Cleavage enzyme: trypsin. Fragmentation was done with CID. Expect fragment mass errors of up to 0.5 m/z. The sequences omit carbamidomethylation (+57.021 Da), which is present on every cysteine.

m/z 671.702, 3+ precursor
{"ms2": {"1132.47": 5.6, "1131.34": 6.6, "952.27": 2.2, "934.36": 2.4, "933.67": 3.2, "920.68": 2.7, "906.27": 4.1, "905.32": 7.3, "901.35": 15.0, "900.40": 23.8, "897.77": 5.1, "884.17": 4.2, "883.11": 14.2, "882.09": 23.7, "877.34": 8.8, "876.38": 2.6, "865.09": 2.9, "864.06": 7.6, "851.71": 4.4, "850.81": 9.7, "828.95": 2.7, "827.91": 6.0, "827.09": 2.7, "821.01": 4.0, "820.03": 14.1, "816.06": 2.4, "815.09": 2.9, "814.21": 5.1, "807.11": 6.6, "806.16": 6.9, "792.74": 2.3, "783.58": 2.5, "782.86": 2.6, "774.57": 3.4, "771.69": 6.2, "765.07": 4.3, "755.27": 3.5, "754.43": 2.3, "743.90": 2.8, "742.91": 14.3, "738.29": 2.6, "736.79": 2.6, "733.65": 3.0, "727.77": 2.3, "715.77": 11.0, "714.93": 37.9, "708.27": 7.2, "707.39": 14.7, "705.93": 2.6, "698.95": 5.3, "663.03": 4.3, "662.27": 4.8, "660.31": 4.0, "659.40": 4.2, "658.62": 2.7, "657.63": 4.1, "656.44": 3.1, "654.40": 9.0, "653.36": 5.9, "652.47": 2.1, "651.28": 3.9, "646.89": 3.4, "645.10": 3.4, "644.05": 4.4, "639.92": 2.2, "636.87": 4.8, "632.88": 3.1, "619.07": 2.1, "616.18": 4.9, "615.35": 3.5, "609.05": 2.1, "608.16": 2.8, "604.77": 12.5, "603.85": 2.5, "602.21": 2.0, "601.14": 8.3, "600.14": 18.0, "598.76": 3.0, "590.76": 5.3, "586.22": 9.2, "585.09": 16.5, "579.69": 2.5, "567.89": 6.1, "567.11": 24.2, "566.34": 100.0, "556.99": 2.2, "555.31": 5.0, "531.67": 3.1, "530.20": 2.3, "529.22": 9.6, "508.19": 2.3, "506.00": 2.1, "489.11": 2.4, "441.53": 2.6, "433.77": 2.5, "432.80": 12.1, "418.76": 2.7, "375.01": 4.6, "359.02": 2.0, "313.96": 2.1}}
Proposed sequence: ATDSPLPTVPGYDVAGLVIK [99%]
PTMs: none
Formula: C92H149N21O29
Calculated monoisotopic mass: 2012.0830 Da
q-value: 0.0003
Neutral mass: 2012.084 Da
Residues the ladder does not order: A1-S4, P5-L6, P7-V9, P10-V14, G16-L17, I19-K20
Identified fragments:
  359.02 y3
  375.01 b4
  529.22 y5
  530.20 y5 isotope
  566.34 y11²⁺
  585.09 b6
  600.14 y6 or b12²⁺
  707.39 b14²⁺
  714.93 y14²⁺
  742.91 b15²⁺
  820.03 y16²⁺
  877.34 b18²⁺
  882.09 b9
  883.11 b9 isotope